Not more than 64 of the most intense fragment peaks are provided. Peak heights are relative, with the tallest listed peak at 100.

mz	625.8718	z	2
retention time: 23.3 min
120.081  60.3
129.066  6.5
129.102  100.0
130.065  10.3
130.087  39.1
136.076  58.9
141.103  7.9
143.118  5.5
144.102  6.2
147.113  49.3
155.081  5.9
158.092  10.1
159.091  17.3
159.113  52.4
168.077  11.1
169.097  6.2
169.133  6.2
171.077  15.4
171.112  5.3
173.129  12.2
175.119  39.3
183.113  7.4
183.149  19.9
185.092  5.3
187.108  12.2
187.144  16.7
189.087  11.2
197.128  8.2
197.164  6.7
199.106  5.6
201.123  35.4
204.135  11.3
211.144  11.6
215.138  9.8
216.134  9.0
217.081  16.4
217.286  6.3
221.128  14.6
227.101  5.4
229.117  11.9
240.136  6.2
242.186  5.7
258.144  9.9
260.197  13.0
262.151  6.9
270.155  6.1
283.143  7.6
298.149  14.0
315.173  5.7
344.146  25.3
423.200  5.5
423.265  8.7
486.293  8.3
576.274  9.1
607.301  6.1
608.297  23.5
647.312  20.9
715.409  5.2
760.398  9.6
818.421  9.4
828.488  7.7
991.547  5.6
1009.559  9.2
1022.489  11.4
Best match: KLGTDSILYLK, probability 0.99
Modified residues: none
Calculated monoisotopic mass: 1249.7282 Da
Precursor error: +0.7 ppm
Intensity explained: 32%
Backbone bonds with an ion: 6 of 10
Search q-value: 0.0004
Source protein: Sal-like protein 4 (Sall4, Q8BX22)
Organism: Mus musculus
Order taken from the database: K1-L2, G3-D5, S6-I7
Peak identities:
129.10  y1-H2O+
130.09  y1-NH3+
136.08  Imm-Y
147.11  y1+
242.19  b2+
258.14  b5++
260.20  y2+
423.27  y3+
715.41  b7+
828.49  b8+
991.55  b9+
1009.56  y9+

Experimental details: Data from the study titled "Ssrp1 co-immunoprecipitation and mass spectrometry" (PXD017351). The sample under study is from Mus musculus. Conditions of this sample: strain: E14 embryonic stem cells; material: cells; treatment: bait: 3HA-Ssrp1; extract: anti-HA immunoprecipitation. Proteolytic enzyme: trypsin. Spectra from Q Exactive, fragmentation method HCD.